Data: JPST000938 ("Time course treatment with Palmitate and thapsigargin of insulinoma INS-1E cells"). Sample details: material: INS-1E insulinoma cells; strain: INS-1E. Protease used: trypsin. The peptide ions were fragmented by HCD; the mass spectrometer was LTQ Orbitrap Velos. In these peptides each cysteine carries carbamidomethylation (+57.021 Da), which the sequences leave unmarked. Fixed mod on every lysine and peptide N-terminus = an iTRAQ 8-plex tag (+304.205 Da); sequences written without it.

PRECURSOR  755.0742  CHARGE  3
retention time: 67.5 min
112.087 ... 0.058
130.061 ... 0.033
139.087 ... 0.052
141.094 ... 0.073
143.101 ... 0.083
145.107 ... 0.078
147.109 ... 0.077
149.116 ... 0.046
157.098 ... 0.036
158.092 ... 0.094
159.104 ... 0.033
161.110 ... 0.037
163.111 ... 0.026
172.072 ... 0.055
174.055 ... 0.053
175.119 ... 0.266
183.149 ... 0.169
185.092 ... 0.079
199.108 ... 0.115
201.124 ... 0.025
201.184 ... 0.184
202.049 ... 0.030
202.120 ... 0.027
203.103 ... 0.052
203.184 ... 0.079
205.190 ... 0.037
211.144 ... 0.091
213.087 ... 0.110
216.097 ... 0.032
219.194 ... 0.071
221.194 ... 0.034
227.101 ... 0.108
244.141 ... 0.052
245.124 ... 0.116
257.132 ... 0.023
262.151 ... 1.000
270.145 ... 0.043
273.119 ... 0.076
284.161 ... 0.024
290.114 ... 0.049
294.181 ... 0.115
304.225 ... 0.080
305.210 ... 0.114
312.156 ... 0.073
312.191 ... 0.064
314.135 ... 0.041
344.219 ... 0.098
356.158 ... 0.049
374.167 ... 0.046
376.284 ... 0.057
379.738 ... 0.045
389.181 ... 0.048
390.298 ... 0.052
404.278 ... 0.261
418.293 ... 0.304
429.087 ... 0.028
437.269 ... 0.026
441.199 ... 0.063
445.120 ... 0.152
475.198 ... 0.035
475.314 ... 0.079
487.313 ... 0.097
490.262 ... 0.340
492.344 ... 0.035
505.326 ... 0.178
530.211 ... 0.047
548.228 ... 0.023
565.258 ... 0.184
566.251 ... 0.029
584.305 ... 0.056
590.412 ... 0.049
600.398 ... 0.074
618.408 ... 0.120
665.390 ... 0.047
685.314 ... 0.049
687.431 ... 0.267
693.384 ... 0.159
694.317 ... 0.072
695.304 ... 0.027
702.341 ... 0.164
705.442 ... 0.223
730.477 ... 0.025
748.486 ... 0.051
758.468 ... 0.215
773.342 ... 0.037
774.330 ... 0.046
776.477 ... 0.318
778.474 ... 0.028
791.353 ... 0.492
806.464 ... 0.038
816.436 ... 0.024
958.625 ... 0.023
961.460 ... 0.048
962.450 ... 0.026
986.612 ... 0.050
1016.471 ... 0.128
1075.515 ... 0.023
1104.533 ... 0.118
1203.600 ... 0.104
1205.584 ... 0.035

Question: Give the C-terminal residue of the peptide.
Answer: Arginine [R].

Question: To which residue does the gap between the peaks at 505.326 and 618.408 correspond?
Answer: Subtraction gives 113.082, which matches the residue mass of leucine or isoleucine (L/I) (113.084).

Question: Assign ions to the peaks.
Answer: 175.12 [y1 +R], 262.15 [y2 +S], 565.26 [y5 +STD], 694.32 [y6 +E], 791.35 [y7 +P], 961.46 [y9 +GL], 1075.52 [y10 +N], 418.29 [b1 +L], 505.33 [b2 +S], 618.41 [b3 +L], 705.44 [b4 +S], 776.48 [b5 +A], 986.61 [b7 +PL], 158.09 [y1-NH3], 244.14 [y2-H2O], 245.12 [y2-NH3], 548.23 [y5-NH3], 773.34 [y7-H2O], 774.33 [y7-NH3], 487.31 [b2-H2O], 600.40 [b3-H2O], 687.43 [b4-H2O], 758.47 [b5-H2O], 390.30 [a1], 590.41 [a3], 748.49 [a5], 958.63 [a7], 172.07 [NG internal], 183.15 [PL-CO internal], 185.09 [TT-H2O internal], 199.11 [PE-CO internal], 201.12 [SL internal], 203.10 [TT internal], 211.14 [PL internal], 216.10 [TN internal], 227.10 [PE internal], 273.12 [TNG internal], 294.18 [PLT-H2O internal], 312.19 [PLT internal], 314.14 [PES internal], 374.17 [TTNG internal], 530.21 [PESTD internal], 584.31 [PLTTNG internal], 112.09 [immonium R-NH3], 305.21 [cleaved tag], 962.45 [y9 isotope]

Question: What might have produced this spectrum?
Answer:
1. LSLSAPLTTNGLPESTDSR	99%

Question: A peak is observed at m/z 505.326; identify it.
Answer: Peak m/z 505.326 -> b2: the first 2 residues (LS), charge 1+.

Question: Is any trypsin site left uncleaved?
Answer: The peptide contains none.

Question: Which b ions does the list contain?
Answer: b1, b2, b3, b4, b5 and b7.